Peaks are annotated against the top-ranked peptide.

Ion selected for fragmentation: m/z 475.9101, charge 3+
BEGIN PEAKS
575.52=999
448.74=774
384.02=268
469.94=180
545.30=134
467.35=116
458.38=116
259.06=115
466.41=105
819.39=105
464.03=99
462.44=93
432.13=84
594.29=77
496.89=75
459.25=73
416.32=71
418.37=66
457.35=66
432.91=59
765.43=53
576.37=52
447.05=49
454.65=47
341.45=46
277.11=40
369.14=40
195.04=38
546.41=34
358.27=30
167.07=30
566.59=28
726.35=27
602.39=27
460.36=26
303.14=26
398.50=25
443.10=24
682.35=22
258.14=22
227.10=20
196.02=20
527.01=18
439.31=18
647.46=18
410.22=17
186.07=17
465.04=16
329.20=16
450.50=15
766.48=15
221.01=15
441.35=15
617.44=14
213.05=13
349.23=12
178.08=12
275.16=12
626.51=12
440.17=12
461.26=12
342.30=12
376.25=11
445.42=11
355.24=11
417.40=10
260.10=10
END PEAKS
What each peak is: 303.14: y2 +QR, 416.32: y3 +L, 545.30: y4 +E, 682.35: y5 +H, 462.44: y7^2 +KL, 575.52: y9^2 +PE, 384.02: y9^3, 277.11: b2 +EM[Oxidation], 259.06: b2-H2O, 726.35: b6-H2O, 432.13: b7-H2O^2, 469.94: p-H2O^3, 417.40: y3 M+1, 546.41: y4 M+1
Proposed sequence: EM[Oxidation]PEKLHELQR (0.99)
Chemical formula: C60H100N18O20S
Calculated mass: 1424.7082 Da
Precursor mass error: +0.2 ppm
Source protein: Arylsulfatase AtsD (atsD, A0A2I7W4C5)
Taxon: Mycobacterium tuberculosis
Residues the ladder does not order: E1-M2, P3-E4, K5-L6, Q10-R11

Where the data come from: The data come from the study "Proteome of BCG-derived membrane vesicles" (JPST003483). The sample was taken from Mycobacterium tuberculosis variant bovis BCG. Recorded for this sample: strain: BCG; material: membrane vesicles; extract: SDS-PAGE in-gel tryptic digest. Digestion was done with trypsin. Instrument = LTQ Orbitrap Velos Pro. Fragment m/z values are accurate only to about 0.5.